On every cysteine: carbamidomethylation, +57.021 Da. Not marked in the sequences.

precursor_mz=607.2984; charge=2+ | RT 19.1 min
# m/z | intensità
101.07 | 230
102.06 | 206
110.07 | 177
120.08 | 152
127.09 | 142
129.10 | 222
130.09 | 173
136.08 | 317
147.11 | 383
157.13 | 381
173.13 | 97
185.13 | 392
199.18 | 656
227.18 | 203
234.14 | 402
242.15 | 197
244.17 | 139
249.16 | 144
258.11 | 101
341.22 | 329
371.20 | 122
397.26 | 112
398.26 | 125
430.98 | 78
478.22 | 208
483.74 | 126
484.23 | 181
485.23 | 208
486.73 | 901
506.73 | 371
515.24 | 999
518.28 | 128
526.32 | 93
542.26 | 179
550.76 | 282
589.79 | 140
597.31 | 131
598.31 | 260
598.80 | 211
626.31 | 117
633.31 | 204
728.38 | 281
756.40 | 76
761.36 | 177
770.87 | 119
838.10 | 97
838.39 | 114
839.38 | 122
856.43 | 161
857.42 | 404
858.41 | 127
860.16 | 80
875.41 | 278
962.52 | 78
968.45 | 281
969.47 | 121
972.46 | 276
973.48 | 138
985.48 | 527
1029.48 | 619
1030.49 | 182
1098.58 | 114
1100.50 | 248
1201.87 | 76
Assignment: LAGPNQDFHSK
ID confidence: 0.99
Modifications: none; Calculated monoisotopic mass: 1212.5887 Da; Precursor error: -5.3 ppm; Bond coverage: 10 of 10; Protein: Tensin-1 (TNS1, Q9HBL0); Location: 927-937; Species: Homo sapiens; Neutral mass: 1212.582 Da
Fragment assignments: 147.11 [y1]; 234.14 [y2]; 371.20 [y3]; 518.28 [y4]; 633.31 [y5]; 761.36 [y6]; 875.41 [y7]; 972.46 [y8]; 486.73 [y8++]; 1029.48 [y9]; 515.24 [y9++]; 1100.50 [y10]; 550.76 [y10++]; 185.13 [b2]; 242.15 [b3]; 129.10 [y1-H2O]; 130.09 [y1-NH3]; 478.22 [y8-NH3++]; 506.73 [y9-NH3++]; 157.13 [a2]; 101.07 [Imm-Q]; 110.07 [Imm-H]; 120.08 [Imm-F]

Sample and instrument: The sample under study is from Homo sapiens. Fragmentation: HCD.